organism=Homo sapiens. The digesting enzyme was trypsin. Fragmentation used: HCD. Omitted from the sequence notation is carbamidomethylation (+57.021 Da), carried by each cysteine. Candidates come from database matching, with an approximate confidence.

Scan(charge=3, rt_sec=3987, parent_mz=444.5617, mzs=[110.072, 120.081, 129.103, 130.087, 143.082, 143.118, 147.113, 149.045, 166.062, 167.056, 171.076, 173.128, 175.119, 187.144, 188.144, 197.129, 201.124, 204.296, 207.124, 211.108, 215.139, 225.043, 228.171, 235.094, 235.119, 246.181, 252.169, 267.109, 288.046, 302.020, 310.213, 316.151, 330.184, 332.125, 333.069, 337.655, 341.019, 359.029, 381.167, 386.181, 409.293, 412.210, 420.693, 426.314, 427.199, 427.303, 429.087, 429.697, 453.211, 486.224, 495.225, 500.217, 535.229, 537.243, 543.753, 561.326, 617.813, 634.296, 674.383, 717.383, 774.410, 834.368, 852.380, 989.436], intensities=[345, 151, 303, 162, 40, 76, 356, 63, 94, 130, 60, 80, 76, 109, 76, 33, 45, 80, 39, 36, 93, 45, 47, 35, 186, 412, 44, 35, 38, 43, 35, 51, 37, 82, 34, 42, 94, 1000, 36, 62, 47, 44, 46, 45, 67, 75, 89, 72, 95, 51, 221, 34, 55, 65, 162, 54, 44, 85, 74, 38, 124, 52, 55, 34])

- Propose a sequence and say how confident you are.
  PHENGVHSIDVK [confident]

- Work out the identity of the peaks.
  y2 246.181
y1 147.113
imm. H 110.072
y1-H2O 129.103
b2 235.119
b10++ 543.753
y1-NH3 130.087
internal-HSID 453.211
b6 634.296
b8++ 429.697
b7++ 386.181
b5 535.229
y5 561.326
internal-SID 316.151
y2-H2O 228.171
b8-H2O++ 420.693
y11++ 617.813
y11+++ 412.210
a2 207.124